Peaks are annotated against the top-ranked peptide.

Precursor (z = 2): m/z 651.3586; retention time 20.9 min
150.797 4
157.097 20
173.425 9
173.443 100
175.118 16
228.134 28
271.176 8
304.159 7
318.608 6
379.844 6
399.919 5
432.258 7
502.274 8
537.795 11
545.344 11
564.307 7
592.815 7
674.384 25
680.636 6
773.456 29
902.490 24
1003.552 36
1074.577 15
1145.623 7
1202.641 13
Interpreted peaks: 175.118: y1, 304.159: y2, 432.258: y3, 545.344: y4, 674.384: y5, 773.456: y6, 902.490: y7, 1003.552: y8, 502.274: y8²⁺, 1074.577: y9, 537.795: y9²⁺, 1145.623: y10, 1202.641: y11, 157.097: b2, 228.134: b3, 564.307: b11²⁺, 592.815: y11-H2O²⁺
Interpretation: VGAATEVELKER (99%)
Mods: none
Chemical formula: C55H96N16O20
Theoretical neutral mass: 1300.6987 Da
Precursor mass error: +3.0 ppm
Share of listed intensity explained: 65%
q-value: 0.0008
Protein: Chaperonin GroEL (groEL, Q18CT5)
Position in protein: 379-390
Species: Clostridioides difficile
Neutral mass: 1300.703 Da
Stretches of unproven order: none

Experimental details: organism=Clostridioides difficile 630. RNA-binding proteins of Clostridium difficile strain 630 were captured from cell lysate with biotinylated bait RNAs on streptavidin beads and identified by mass spectrometry. Digestion was done with trypsin. Instrument used: Orbitrap Fusion. Fragmentation used: HCD.